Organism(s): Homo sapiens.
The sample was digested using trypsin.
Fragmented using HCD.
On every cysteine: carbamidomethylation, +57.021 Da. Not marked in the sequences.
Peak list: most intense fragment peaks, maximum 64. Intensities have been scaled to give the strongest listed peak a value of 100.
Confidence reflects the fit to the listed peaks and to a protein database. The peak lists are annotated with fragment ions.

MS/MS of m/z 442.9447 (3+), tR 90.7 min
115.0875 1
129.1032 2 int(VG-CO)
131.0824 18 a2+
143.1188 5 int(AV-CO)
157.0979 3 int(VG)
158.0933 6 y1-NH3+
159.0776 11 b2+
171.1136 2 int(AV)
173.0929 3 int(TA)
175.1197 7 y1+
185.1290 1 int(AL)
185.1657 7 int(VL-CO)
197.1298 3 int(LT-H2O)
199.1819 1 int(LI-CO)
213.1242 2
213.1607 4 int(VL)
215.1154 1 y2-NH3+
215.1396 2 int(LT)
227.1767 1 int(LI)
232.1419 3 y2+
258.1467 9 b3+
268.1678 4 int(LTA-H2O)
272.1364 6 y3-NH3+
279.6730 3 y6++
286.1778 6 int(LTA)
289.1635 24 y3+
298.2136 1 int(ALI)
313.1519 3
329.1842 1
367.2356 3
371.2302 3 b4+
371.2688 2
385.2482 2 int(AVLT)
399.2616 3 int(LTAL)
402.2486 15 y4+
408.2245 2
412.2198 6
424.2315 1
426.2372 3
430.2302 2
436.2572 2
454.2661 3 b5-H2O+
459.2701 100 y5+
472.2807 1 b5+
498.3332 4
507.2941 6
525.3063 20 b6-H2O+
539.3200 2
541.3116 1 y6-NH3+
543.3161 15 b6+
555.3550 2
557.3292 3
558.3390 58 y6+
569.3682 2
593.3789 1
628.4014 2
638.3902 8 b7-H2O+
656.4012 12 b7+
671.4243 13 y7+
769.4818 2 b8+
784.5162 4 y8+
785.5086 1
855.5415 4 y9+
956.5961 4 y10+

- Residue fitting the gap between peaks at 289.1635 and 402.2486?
  The observed gap, 113.0851, agrees with the residue mass of leucine or isoleucine (L/I), 113.0841.

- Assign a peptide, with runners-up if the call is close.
  SAVLTALIVGLGGR - 99%

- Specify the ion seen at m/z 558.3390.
  m/z 558.3390 is assigned as y6+, that is, the last 6 residues (VGLGGR), charge 1+.